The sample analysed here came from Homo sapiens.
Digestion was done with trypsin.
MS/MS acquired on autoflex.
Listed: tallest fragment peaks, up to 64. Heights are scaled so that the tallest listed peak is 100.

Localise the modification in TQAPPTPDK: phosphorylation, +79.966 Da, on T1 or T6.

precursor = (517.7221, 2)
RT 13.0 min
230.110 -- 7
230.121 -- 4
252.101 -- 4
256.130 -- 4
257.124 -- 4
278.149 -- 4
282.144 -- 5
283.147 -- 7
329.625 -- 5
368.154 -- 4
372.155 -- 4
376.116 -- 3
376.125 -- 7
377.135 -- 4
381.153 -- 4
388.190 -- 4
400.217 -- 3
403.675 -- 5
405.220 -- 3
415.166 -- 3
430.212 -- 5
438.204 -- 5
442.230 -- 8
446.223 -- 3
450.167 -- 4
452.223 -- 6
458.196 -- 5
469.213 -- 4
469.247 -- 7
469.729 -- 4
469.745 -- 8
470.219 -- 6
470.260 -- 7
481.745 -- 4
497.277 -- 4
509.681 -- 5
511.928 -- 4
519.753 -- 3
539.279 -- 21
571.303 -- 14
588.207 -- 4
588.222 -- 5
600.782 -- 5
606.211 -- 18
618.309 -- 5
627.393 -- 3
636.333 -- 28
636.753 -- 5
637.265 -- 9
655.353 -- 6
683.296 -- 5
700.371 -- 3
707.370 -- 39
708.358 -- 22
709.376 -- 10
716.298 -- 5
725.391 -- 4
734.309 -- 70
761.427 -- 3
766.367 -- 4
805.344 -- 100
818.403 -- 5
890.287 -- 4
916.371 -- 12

y5 at 637.265, y6 at 734.309 and y7 at 805.344 can be explained by T6 but not by T1. T6 bears the modification, and the peptide is TQAPPT[+79.9663]PDK.

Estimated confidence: 90%
Fragment ions: y5 = 637.27, y6 = 734.31, y7 = 805.34, b2 = 230.11, y4-H3PO4 = 442.23, y5-H3PO4 = 539.28, y6-H3PO4 = 636.33, y6-H2O = 716.30, y7-H3PO4 = 707.37, y8-NH3 = 916.37, y8-H2O^2 = 458.20, int PPT[+79.9663] = 376.13, int PPT[+79.9663]PD = 588.21